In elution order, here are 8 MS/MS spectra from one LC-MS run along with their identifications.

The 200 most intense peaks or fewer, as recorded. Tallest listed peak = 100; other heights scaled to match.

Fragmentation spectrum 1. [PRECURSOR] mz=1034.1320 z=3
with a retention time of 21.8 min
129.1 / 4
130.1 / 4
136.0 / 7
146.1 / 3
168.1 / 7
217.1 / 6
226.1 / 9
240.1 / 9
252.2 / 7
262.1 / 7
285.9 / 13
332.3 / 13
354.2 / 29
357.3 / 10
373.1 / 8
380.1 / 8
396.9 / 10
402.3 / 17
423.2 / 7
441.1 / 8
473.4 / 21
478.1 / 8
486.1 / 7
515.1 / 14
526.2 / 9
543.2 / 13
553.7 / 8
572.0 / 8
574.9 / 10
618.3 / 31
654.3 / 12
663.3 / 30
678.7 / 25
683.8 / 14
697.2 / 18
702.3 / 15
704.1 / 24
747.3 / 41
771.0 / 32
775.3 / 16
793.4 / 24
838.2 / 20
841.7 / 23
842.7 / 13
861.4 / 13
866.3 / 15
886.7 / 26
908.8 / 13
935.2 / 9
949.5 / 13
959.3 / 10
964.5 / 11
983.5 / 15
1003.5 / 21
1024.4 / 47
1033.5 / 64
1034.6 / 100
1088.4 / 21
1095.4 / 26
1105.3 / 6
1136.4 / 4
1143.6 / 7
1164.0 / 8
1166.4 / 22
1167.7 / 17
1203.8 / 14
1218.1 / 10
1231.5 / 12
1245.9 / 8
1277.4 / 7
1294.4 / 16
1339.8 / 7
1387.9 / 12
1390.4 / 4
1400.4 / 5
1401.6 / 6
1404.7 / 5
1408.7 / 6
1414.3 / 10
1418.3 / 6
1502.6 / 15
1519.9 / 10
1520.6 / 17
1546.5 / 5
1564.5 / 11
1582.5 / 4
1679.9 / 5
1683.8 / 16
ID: GGNSGISETQSSGQQYPQQAAYDQQASGQK
Match probability: 90%
Mass error: -0.8 ppm | Bond coverage: 13 of 29 | Residues the ladder does not order: G1-G5, S7-E8, T9-S12, G13-Q15, P17-Q18, D23-Q24, Q25-S27, G28-K30
Ions assigned: 1024.4 is y9 | 618.3 is y6 | 1095.4 is y10 | 841.7 is y15 2+ | 1166.4 is y11 | 1088.4 is b12-NH3 | 1003.5 is b20 2+ | 1294.4 is y12 | 702.3 is b8 | 861.4 is y8 | 332.3 is y3 | 1519.9 is y14 | 373.1 is b5 | 1277.4 is y12-NH3 | 486.1 is b6 | 136.0 is immonium Y | 1105.3 is b12 | 1400.4 is b15-H2O | 130.1 is y1-NH3 | 129.1 is y1-H2O

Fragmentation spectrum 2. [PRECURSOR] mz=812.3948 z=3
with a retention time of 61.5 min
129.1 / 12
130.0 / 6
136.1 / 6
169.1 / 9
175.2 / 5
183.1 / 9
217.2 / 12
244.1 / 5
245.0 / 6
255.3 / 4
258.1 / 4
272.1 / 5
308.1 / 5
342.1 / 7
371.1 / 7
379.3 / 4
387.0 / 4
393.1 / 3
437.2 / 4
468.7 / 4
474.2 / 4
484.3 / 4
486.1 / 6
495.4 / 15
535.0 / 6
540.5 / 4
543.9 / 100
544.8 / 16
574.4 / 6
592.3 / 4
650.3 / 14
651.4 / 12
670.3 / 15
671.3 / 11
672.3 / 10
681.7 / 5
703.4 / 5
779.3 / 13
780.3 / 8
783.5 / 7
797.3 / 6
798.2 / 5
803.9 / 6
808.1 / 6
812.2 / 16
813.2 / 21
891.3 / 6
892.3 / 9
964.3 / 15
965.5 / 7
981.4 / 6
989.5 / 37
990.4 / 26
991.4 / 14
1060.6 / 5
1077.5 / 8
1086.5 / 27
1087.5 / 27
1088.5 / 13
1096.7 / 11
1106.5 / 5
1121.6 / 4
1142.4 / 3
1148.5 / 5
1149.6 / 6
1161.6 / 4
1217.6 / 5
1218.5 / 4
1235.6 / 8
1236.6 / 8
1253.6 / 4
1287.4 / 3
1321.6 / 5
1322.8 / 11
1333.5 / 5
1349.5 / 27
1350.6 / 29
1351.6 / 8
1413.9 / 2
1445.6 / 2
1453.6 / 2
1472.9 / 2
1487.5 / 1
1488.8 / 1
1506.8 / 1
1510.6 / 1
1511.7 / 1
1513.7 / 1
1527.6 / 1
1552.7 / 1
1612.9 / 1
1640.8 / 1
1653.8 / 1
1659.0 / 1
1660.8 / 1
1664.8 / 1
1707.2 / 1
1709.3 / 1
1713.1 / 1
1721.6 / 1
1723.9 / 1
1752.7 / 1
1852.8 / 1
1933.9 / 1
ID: LMESMRSEIASNPPLEGSFSPR
Match probability: 99%
Mass error: +0.2 ppm | Bond coverage: 13 of 21 | Residues the ladder does not order: E3-E8, G17-S20
Ions assigned: 543.9 is y10 2+ | 989.5 is y9 | 1087.5 is y20-NH3 2+ or y20-H2O 2+ | 1349.5 is b12 | 1086.5 is y10 | 990.4 is y9 13C | 964.3 is b8 | 495.4 is y9 2+ | 650.3 is y6 | 779.3 is y7 | 217.2 is a2 | 892.3 is y8 | 780.3 is y7 13C | 1235.6 is b11 | 1077.5 is b9 | 342.1 is y3-NH3 | 245.0 is b2 | 175.2 is y1 | 272.1 is y2 | 1217.6 is b11-H2O | 1148.5 is b10 | 1161.6 is y21 2+ | 1287.4 is y12

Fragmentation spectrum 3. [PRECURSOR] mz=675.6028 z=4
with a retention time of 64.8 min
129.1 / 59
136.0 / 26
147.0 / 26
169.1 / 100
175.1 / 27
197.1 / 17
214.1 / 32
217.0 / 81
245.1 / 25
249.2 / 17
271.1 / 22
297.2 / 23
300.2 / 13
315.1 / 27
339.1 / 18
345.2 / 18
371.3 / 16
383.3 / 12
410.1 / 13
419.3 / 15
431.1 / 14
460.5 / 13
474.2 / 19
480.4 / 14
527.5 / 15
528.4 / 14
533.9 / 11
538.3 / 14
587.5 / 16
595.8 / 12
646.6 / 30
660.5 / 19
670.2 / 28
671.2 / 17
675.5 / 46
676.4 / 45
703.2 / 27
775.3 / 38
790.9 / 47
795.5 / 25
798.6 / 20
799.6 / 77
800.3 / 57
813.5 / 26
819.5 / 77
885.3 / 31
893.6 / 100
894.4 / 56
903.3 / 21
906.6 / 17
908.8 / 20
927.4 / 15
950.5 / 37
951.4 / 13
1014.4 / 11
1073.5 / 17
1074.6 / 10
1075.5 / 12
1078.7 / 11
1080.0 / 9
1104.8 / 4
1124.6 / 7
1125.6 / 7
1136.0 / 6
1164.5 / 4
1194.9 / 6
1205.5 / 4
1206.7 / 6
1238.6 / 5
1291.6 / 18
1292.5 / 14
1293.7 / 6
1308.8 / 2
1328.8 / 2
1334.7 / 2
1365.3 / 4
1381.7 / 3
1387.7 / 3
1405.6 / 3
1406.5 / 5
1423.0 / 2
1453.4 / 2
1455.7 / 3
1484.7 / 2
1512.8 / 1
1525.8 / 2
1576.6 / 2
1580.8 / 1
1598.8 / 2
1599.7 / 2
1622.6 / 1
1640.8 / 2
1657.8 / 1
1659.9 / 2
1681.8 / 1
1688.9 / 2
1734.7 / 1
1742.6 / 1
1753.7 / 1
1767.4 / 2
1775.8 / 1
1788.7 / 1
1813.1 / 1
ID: LMADLEKLPGNLLSEDGKQEVSGQK
Match probability: 99%
Mass error: -1.0 ppm | Bond coverage: 14 of 24 | Source protein: Cell division cycle-associated protein 7 isoform X1 (XB5882685.L, A0A8J0U8Q3) | Position in protein: 151-175 | Residues the ladder does not order: L1-M2, K7-L8, G10-L12, S14-E15, D16-G17, Q19-V21, S22-Q24
Ions assigned: 893.6 is y17 2+ | 217.0 is a2 | 819.5 is y23 3+ | 129.1 is y1-H2O | 775.3 is y7 | 646.6 is y12 2+ | 703.2 is y13 2+ | 315.1 is y3-NH3 | 147.0 is y1 | 795.5 is y22 3+ | 245.1 is b2 | 903.3 is y8 | 1291.6 is y12 | 419.3 is y4 | 1292.5 is y12 13C | 431.1 is b4 | 538.3 is y10 2+ | 1075.5 is y10 | 1014.4 is y19 2+ | 1078.7 is y20 2+ | 1164.5 is b11-H2O | 1387.7 is y13-NH3 | 1688.9 is y16

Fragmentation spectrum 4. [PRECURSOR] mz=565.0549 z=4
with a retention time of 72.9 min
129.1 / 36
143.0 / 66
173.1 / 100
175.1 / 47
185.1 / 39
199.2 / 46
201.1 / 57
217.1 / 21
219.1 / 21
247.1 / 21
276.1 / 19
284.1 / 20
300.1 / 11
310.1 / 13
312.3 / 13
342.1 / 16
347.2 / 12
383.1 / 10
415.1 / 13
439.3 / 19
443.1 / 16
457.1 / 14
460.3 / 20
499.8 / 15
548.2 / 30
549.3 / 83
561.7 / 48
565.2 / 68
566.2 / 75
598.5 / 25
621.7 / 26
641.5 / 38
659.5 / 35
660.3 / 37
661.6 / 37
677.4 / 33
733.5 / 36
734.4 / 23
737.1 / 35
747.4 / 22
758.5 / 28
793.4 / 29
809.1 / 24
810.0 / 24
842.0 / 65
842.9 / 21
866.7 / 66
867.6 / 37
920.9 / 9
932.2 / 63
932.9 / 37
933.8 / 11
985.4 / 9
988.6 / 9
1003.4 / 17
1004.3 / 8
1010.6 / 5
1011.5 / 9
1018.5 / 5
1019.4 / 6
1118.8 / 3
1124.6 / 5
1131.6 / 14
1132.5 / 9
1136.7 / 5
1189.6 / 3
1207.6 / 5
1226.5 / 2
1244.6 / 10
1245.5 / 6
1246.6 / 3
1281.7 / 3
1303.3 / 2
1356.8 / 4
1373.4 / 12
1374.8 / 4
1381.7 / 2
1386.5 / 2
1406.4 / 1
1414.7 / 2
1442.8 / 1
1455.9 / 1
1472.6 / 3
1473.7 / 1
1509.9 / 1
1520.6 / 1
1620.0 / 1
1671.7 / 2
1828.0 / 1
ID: SLVFQPLVELKEQTDFAHR
Match probability: 99%
Mass error: +0.1 ppm | Bond coverage: 12 of 18 | Residues the ladder does not order: S1-L2, F4-Q5, E12-F16
Ions assigned: 173.1 is a2 | 842.0 is y14 2+ | 201.1 is b2 | 561.7 is y14 3+ | 175.1 is y1 | 737.1 is y12 2+ | 793.4 is y13 2+ | 747.4 is b13-H2O 2+ | 1003.4 is y8 | 1131.6 is y9 | 312.3 is y2 | 1373.4 is y11 | 300.1 is b3 | 1244.6 is y10 | 383.1 is y3 | 985.4 is y8-H2O | 1132.5 is y9 13C | 1004.3 is y8 13C | 1245.5 is y10 13C | 1472.6 is y12 | 1226.5 is y10-H2O | 1473.7 is y12 13C

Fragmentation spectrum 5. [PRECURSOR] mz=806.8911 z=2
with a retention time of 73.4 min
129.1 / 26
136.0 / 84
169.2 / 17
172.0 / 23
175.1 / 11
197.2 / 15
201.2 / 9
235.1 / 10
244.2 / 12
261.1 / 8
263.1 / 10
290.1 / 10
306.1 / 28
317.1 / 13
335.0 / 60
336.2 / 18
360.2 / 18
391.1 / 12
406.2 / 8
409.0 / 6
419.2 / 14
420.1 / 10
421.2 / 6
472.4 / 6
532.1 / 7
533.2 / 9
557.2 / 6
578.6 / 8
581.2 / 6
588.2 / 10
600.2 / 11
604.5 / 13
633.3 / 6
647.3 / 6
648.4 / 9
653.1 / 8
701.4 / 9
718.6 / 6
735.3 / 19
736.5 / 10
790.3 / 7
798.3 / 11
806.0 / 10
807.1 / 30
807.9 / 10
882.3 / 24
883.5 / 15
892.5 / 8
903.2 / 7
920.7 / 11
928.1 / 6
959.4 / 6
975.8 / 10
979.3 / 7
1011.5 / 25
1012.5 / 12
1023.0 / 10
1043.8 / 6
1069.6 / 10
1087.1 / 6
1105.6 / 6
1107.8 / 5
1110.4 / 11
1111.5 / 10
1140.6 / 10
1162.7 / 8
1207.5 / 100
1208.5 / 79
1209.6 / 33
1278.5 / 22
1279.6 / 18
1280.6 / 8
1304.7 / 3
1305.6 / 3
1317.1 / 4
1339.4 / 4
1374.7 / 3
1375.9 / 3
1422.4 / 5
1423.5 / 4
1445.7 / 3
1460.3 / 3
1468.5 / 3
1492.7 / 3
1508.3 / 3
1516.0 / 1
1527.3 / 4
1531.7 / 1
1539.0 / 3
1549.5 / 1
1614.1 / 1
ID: NGYAPVEFFVEGQR
Match probability: 99%
Mass error: -0.3 ppm | Bond coverage: 10 of 13 | Residues the ladder does not order: N1-G2, V10-E11, G12-Q13
Ions assigned: 1207.5 is y10 | 136.0 is immonium Y | 1208.5 is y10 13C | 335.0 is b3 | 1011.5 is y8 | 882.3 is y7 | 172.0 is b2 | 1278.5 is y11 | 735.3 is y6 | 360.2 is y3 | 1279.6 is y11 13C | 317.1 is b3-H2O | 604.5 is y10 2+ | 1012.5 is y8 13C | 1110.4 is y9 | 175.1 is y1 | 736.5 is y6 13C | 588.2 is y5 | 1111.5 is y9 13C | 406.2 is b4

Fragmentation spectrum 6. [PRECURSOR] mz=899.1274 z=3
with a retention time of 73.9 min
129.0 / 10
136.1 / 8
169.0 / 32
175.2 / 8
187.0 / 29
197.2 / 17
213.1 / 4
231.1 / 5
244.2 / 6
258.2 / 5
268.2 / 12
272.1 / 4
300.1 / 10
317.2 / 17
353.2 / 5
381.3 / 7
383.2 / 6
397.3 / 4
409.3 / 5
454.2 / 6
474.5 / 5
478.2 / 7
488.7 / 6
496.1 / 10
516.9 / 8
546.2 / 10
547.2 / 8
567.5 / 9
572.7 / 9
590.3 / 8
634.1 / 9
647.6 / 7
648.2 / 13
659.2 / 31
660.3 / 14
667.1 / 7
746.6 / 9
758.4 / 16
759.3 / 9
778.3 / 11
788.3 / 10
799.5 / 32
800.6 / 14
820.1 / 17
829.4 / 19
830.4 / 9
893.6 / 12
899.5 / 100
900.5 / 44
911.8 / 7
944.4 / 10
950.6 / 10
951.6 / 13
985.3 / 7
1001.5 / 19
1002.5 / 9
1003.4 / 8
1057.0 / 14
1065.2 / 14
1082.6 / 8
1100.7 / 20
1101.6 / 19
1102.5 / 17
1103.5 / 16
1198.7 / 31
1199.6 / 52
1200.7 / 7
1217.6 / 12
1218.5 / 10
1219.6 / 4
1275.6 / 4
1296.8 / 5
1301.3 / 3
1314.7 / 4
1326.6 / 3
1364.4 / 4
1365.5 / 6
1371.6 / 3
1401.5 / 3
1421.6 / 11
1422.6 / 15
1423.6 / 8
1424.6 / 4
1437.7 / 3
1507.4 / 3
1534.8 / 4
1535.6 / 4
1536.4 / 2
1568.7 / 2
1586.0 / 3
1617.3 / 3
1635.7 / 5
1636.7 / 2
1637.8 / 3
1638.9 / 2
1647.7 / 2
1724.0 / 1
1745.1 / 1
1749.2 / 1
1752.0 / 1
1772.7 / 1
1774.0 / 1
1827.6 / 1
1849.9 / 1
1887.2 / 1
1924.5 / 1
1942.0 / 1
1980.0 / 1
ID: EGLPVALDKHTLGFDTGDAVLNDAAR
Match probability: 99%
Mass error: -0.3 ppm | Bond coverage: 18 of 25 | Residues the ladder does not order: E1-G2, L7-K9, G13-F14, N22-D23, A24-R26
Ions assigned: 169.0 is b2-H2O | 799.5 is y23 3+ | 659.2 is y6 | 1198.7 is y23 2+ | 187.0 is b2 | 1100.7 is y21 2+ | 1001.5 is y10 | 829.4 is y8 | 317.2 is y3 | 1102.5 is y11 | 758.4 is y7 | 1065.2 is y20 2+ | 660.3 is y6 13C | 1217.6 is y12 | 1421.6 is y14 | 1218.5 is y12 13C | 944.4 is y9 | 546.2 is y5 | 300.1 is b3 | 830.4 is y8 13C | 1002.5 is y10 13C | 759.3 is y7 13C | 478.2 is b5-H2O | 1635.7 is y16 | 397.3 is b4 | 272.1 is a3 | 1534.8 is y15 | 1636.7 is y16 13C | 1772.7 is y17 | 1752.0 is b17

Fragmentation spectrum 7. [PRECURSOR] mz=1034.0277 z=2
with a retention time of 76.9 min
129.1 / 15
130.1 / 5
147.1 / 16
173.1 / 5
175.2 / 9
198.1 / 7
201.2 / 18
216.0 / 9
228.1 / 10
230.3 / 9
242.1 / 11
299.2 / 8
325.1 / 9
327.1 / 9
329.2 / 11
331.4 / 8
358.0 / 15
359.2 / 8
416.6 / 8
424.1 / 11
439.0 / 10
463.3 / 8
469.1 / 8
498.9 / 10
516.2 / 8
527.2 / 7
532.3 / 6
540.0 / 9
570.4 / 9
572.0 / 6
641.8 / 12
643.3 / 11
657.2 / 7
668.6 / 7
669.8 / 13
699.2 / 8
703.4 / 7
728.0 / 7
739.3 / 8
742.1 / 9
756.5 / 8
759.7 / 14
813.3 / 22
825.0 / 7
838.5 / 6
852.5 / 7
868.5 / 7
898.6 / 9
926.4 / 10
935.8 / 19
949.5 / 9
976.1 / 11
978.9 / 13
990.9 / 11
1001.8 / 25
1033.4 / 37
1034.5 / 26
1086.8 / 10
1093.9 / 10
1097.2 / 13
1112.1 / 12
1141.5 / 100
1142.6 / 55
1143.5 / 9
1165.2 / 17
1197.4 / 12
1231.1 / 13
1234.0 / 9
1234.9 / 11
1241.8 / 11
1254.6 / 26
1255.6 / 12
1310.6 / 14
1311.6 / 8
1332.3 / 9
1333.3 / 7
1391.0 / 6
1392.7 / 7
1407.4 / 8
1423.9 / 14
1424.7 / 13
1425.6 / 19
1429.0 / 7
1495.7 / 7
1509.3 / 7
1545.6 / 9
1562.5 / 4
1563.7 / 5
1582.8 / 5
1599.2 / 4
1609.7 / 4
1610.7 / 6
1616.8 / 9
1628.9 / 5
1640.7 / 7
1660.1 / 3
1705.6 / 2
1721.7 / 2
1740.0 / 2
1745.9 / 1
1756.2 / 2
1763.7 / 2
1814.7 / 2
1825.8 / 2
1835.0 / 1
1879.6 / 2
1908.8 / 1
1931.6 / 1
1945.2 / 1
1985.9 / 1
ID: LQGEGSAGLIPSPELQEWR
Match probability: 90%
Mass error: -1.2 ppm | Bond coverage: 8 of 18 | Source protein: 55 kDa erythrocyte membrane protein (mpp1.L, Q801S6) | Position in protein: 205-223 | Residues the ladder does not order: L1-Q2, E4-G5, G8-L9, P11-W18
Ions assigned: 1141.5 is y9 | 1142.6 is y9 13C | 1254.6 is y10 | 813.3 is b9 | 1255.6 is y10 13C | 643.3 is b7 | 242.1 is b2 | 926.4 is b10 | 175.2 is y1 | 299.2 is b3 | 739.3 is y13-H2O 2+ | 1495.7 is y13 | 572.0 is b6 | 1582.8 is y14 | 1825.8 is y17

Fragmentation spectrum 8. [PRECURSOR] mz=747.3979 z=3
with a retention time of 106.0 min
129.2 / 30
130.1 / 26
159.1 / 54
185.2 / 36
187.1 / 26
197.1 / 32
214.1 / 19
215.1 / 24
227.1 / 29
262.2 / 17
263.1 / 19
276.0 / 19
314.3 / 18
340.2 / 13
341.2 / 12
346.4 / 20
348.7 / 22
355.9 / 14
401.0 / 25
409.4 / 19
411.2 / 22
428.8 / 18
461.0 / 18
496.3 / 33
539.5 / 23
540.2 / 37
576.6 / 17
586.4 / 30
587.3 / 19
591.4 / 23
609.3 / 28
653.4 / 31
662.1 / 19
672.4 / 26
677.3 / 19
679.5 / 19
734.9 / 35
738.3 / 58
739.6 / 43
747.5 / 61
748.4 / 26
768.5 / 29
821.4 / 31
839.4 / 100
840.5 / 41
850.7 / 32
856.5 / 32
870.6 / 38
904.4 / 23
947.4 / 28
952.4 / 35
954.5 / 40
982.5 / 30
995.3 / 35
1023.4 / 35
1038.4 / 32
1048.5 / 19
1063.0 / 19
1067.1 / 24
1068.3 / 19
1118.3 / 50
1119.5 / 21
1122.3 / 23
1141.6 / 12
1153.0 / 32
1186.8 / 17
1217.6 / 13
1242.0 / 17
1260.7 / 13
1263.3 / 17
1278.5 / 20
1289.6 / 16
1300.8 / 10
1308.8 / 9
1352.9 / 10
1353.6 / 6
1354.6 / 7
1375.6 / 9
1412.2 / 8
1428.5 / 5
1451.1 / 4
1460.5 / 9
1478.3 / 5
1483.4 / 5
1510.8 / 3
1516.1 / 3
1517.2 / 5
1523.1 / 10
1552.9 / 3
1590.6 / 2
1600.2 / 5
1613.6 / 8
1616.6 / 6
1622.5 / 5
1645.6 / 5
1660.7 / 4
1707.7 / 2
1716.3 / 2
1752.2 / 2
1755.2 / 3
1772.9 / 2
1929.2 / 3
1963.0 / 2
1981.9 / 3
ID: AKDFSIILDDVAITELSFSR
Match probability: 99%
Mass error: -0.8 ppm | Bond coverage: 9 of 19 | Residues the ladder does not order: A1-I6, E15-L16, S17-F18, S19-R20
Ions assigned: 839.4 is y7 | 738.3 is y6 | 1118.3 is b10 | 840.5 is y7 13C | 952.4 is y8 | 1023.4 is y9 | 496.3 is y4 | 609.3 is y5 or b11 2+ | 1122.3 is y10 | 1119.5 is b10 13C | 662.1 is b6 | 677.3 is y12 2+ | 262.2 is y2 | 1217.6 is b11

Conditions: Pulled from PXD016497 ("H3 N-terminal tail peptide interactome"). Material from Xenopus laevis was analysed. Sample conditions: material: egg extract; extract: biotinylated H3.3 N-terminal tail peptide pull-down, streptavidin beads. Digested with trypsin. Fragmentation by HCD; spectra measured on Orbitrap Fusion. MS2 resolution: low (0.5 m/z tolerance).